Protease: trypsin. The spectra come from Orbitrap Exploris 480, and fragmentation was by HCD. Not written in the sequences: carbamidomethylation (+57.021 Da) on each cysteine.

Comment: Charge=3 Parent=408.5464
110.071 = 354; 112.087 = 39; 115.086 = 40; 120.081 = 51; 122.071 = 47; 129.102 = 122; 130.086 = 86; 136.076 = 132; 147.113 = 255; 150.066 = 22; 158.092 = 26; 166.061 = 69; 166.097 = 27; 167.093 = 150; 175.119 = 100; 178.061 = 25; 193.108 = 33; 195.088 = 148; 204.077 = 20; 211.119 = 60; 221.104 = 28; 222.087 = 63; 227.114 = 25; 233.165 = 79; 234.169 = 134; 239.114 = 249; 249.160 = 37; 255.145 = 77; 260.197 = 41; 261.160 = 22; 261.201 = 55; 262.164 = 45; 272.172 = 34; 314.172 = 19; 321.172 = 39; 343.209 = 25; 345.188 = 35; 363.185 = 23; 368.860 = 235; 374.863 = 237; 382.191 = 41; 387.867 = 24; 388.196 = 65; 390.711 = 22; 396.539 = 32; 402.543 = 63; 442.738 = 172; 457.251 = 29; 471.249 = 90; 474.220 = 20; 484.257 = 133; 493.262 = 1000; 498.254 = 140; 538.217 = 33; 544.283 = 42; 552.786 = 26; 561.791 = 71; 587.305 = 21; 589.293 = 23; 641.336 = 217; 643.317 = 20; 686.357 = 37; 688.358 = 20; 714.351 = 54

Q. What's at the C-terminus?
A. It is arginine (R).

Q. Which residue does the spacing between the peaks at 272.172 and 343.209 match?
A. The residue matching the gap of 71.037 is alanine (A), residue mass 71.037.

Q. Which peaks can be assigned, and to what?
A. 175.119 -> y1 +R; 272.172 -> y2 +P; 343.209 -> y3 +A; 457.251 -> y4 +N; 544.283 -> y5 +S; 641.336 -> y6 +P; 321.172 -> y6^2; 442.738 -> y8^2 +SR; 493.262 -> y9^2 +T; 561.791 -> y10^2 +H; 374.863 -> y10^3; 239.114 -> b2 +TH; 158.092 -> y1-17; 255.145 -> y2-17; 390.711 -> y7-17^2; 484.257 -> y9-18^2; 552.786 -> y10-18^2; 221.104 -> b2-18; 211.119 -> a2; 402.543 -> p-18^3; 345.188 -> int(TSR); 110.071 -> Imm-H; 112.087 -> Imm-R-17

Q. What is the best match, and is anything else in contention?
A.
1. THTSRPSNAPR (prob. 99%)